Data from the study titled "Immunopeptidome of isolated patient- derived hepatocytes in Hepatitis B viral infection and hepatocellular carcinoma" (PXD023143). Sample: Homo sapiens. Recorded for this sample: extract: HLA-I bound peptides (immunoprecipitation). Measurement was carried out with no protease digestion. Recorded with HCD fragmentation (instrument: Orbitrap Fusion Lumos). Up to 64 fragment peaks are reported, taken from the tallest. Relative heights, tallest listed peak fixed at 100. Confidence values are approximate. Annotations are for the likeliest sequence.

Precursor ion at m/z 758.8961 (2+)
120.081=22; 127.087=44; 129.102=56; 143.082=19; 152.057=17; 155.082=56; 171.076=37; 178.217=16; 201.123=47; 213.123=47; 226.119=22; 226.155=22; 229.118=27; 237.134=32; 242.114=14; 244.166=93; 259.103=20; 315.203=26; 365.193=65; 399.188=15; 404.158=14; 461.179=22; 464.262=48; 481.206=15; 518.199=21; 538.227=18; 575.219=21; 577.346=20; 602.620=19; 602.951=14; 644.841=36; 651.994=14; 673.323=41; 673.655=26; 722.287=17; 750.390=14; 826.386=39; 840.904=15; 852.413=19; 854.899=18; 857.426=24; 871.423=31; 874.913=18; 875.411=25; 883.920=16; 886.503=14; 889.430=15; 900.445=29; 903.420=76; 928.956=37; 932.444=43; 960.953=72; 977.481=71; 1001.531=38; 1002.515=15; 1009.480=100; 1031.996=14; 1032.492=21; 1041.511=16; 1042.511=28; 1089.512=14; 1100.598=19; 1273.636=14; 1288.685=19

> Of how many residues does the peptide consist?
Its length is 14 residues.

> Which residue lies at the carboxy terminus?
K, lysine.

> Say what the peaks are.
244.166	y2
129.102	y1-18
201.123	a2
1001.531	y9
644.841	y12^2
229.118	b2
315.203	y3
226.155	y2-18
1288.685	y12
1100.598	y10
399.188	b4-18
750.390	p-17^2
1089.512	b10
886.503	y8
1273.636	b12

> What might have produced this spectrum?
DLSTVDKDQSIAPK - 0.99

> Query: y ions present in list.
y2, y3, y8, y9, y10 and y12.

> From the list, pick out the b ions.
b2, b10 and b12.

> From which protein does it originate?
Dolichyl-diphosphooligosaccharide--protein glycosyltransferase subunit 2 (RPN2, P04844), residues 379 to 392.